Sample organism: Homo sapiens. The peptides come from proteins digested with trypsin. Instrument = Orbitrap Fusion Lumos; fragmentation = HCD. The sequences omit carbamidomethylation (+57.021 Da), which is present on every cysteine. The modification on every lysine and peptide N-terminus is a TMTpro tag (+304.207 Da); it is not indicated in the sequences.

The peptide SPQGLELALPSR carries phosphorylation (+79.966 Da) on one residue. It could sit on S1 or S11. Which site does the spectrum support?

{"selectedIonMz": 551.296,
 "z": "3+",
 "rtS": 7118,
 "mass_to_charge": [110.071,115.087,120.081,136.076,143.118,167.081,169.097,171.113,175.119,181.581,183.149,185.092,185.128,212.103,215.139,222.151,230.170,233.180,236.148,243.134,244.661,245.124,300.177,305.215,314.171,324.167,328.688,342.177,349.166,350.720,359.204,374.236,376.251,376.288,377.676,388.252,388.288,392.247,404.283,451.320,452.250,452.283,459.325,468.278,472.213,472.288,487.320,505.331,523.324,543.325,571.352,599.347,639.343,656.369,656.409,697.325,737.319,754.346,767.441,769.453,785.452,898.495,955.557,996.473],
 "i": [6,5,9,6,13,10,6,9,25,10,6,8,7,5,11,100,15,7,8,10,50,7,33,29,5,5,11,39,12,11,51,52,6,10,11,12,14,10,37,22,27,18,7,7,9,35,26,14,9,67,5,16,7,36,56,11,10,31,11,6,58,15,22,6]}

Result: site S1, S(+79.97)PQGLELALPSR. The signal assigned to y5 at 543.325, y6 at 656.409 and y7 at 785.452 is compatible with S1 and not with S11.

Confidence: 0.99
What each peak is: 143.12 internal GL-CO, 167.08 internal PS-H2O, 171.11 internal GL, 175.12 y1, 185.09 internal PS, 185.13 internal LA, 215.14 internal LE-CO, 243.13 internal LE, 245.12 y2-NH3, 305.22 whole tag, 314.17 internal ELA, 342.18 y3-NH3, 359.20 y3, 472.21 b1, 472.29 y4, 543.33 y5, 599.35 b3-H3PO4, 656.37 b4-H3PO4, 656.41 y6, 697.33 b3, 737.32 b4-NH3, 754.35 b4, 767.44 y7-H2O, 769.45 b5-H3PO4, 785.45 y7, 898.50 b6-H3PO4, 955.56 y9, 996.47 b6